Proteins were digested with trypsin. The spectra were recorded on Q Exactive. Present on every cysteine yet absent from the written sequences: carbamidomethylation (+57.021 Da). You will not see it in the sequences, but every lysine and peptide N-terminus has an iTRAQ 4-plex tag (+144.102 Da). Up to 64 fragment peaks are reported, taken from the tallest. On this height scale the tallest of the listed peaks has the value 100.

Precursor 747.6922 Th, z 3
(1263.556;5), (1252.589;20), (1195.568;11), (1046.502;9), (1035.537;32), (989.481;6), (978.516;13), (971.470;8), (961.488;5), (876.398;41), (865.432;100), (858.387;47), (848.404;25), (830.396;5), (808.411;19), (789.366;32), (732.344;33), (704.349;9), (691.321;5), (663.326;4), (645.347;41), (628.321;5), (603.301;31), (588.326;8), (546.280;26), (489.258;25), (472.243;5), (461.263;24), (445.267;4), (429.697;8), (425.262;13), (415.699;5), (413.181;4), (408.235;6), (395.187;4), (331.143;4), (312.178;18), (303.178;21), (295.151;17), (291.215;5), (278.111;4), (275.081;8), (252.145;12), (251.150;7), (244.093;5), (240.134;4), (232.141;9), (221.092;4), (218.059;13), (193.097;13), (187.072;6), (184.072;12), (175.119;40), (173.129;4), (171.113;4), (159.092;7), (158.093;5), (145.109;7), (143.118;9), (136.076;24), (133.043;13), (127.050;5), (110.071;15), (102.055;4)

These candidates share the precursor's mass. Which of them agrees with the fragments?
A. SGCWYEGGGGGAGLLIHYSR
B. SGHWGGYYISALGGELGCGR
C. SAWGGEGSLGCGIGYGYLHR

C: SAWGGEGSLGCGIGYGYLHR. Count the b and y ions that match: 2 for A, 5 for B and 23 for C.

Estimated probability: 99%
Marked peaks:
102.06  imm E
110.07  imm H
133.04  imm C(cam)
136.08  imm Y
143.12  internal LG-CO
145.11  tag ion
158.09  y1-NH3
159.09  imm W
171.11  internal LG
175.12  y1
187.07  internal GE
193.10  internal GY-CO
218.06  internal GC
221.09  internal GY
232.14  b1
244.09  internal GGE
251.15  internal LH
275.08  internal GCG
278.11  internal GYG
295.15  y2-NH3
303.18  b2
312.18  y2
331.14  internal LGC
408.24  y3-NH3
425.26  y3
461.26  a3
489.26  b3
546.28  b4
588.33  y4
603.30  b5
628.32  y5-NH3
645.35  y5
704.35  a6
732.34  b6
789.37  b7
808.41  y6
848.40  y16^2+
858.39  b8-H2O
865.43  y7
876.40  b8
961.49  y8-NH3
971.47  b9-H2O
978.52  y8
989.48  b9
1035.54  y9
1046.50  b10
1195.57  y10
1252.59  y11
1263.56  b12